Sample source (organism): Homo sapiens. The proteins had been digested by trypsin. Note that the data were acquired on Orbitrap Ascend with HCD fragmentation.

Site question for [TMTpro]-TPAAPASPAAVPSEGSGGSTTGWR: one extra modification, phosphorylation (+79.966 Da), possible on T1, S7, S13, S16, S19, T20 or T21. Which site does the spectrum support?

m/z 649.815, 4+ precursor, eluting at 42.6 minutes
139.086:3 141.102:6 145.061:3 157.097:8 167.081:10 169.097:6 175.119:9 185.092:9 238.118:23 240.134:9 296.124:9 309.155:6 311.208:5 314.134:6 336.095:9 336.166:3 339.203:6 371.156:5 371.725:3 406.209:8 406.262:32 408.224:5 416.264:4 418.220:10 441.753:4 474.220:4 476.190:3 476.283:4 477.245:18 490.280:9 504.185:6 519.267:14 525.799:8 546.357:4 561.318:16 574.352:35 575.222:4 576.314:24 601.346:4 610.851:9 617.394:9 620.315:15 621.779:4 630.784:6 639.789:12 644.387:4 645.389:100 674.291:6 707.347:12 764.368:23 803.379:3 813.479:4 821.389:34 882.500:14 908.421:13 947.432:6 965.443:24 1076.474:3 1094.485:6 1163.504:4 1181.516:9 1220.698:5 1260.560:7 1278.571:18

Putting the modification on S7 matches b1 at 406.262, b3 at 574.352 and b4 at 645.389; putting it on T1 does not. The observation of y13^2+ at 639.789, y12 at 1181.516 and y13 at 1278.571 is consistent with S7 and inconsistent with S13. S7, not S16, is consistent with y9 at 908.421, y10 at 965.443 and y13 at 1278.571. Assigned site S7: [TMTpro]-TPAAPAS[Phospho]PAAVPSEGSGGSTTGWR.

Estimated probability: 99%
Annotated peaks:
141.102  internal PA-CO
145.061  internal GS
157.097  internal PS-CO
167.081  internal PS-H2O
169.097  internal PA
175.119  y1
185.092  internal PS
240.134  internal PAA
296.124  internal PSE-H2O
314.134  internal PSE
336.095  internal PAS[Phospho]
339.203  internal PAAV
371.156  internal PSEG
406.262  b1
408.224  internal PAAPA
418.220  y3
474.220  y10-H2O^2+
504.185  internal PAS[Phospho]PA
519.267  y4
546.357  a3
574.352  b3
575.222  internal PAAPAS[Phospho]
617.394  a4
620.315  y5
630.784  y13-H2O^2+
639.789  y13^2+
645.389  b4
707.347  y6
764.368  y7
803.379  y8-H2O
813.479  b6
821.389  y8
882.500  b7-H3PO4
908.421  y9
947.432  y10-H2O
965.443  y10
1076.474  y11-H2O
1094.485  y11
1163.504  y12-H2O
1181.516  y12
1220.698  b11-H3PO4
1260.560  y13-H2O
1278.571  y13